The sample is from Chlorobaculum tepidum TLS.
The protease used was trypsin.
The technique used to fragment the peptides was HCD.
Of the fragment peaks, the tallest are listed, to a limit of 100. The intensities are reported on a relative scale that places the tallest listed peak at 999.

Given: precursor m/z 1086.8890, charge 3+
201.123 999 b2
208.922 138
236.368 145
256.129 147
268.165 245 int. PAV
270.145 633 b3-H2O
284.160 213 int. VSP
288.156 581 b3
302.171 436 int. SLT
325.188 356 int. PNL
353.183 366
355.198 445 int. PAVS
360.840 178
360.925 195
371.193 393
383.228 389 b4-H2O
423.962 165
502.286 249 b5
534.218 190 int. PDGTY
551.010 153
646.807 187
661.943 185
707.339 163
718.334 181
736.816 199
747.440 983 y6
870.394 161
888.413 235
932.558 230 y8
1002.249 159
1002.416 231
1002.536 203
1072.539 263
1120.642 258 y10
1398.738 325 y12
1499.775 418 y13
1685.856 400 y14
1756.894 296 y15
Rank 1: SISLTPAVSPDGTYIAWTDYTSGKPNLYIK
How sure: high
Modifications: none; Molecular formula: C150H228N34O47; Calculated monoisotopic mass: 3257.6496 Da; Precursor mass error: -1.4 ppm; Share of listed intensity explained: 65%; Bond coverage: 10 of 29; Protein match: Protein TolB homolog (CT0636, Q8KEQ0); Taxon: Chlorobaculum tepidum; Precursor neutral mass: 3257.645 Da; Residues the ladder does not order: S1-I2, L4-T5, P6-I15, D19-Y20, T21-S22, G23-K24, P25-K30